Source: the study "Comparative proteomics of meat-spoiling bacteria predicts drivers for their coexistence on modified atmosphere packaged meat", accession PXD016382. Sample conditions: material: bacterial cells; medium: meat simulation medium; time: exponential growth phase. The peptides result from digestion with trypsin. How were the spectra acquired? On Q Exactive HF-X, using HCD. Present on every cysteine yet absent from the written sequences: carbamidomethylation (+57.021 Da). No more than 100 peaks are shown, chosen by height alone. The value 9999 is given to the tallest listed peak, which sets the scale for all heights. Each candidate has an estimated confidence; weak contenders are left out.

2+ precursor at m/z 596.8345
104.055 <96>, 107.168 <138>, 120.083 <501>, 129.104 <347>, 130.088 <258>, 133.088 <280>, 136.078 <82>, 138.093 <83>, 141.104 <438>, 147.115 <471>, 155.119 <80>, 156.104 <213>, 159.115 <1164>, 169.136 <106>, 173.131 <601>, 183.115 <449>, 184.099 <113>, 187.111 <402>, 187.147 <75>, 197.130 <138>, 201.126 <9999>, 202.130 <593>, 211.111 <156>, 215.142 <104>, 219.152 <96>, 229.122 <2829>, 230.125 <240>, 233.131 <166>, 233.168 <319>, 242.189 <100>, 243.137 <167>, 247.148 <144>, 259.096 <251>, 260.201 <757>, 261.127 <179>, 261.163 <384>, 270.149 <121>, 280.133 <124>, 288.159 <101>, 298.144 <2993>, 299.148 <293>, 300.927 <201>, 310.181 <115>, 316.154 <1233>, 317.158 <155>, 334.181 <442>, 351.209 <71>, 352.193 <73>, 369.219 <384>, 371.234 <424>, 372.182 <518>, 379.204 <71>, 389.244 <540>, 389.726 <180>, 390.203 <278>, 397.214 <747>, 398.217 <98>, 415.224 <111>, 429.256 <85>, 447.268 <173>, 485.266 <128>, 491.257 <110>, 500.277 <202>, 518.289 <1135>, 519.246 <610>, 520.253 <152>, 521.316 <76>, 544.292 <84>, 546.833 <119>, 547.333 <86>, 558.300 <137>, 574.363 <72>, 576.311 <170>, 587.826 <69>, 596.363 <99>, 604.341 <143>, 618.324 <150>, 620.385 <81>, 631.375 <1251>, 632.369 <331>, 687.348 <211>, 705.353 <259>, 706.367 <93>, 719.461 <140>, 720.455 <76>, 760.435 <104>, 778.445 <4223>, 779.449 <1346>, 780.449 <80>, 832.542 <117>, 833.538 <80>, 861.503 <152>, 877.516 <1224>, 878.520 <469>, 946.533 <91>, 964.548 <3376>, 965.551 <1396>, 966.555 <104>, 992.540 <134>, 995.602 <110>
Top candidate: DLSVFIEELK
Assignment confidence: very strong
Monoisotopic mass: 1191.6387 Da
Precursor mass error: +13.2 ppm
Intensity explained: 83%
Organism: Brochothrix thermosphacta
Measured neutral mass: 1191.654 Da
Residues whose order the peaks leave open: D1-L2
Fragment annotation: 147.115 y1, 260.201 y2, 389.244 y3, 518.289 y4, 631.375 y5, 778.445 y6, 389.726 y6(2+), 877.516 y7, 964.548 y8, 229.122 b2, 316.154 b3, 415.224 b4, 129.104 y1-18, 130.088 y1-17, 242.189 y2-18, 371.234 y3-18, 500.277 y4-18, 760.435 y6-18, 946.533 y8-18, 211.111 b2-18, 298.144 b3-18, 397.214 b4-18, 201.126 a2, 288.159 a3, 587.826 prec-18(2+), 159.115 int SV-28, 187.111 int SV, 215.142 int IE-28, 219.152 int VF-28, 233.168 int FI-28, 243.137 int IE, 247.148 int VF, 259.096 int EE, 261.163 int FI, 334.181 int SVF, 372.182 int IEE, 447.268 int LSVF, 485.266 int IEEL, 120.083 F immonium, 202.130 a2 M+1, 230.125 b2 M+1, 299.148 b3-18 M+1, 317.158 b3 M+1, 398.217 b4-18 M+1, 779.449 y6 M+1, 780.449 y6 M+2, 878.520 y7 M+1, 965.551 y8 M+1, 966.555 y8 M+2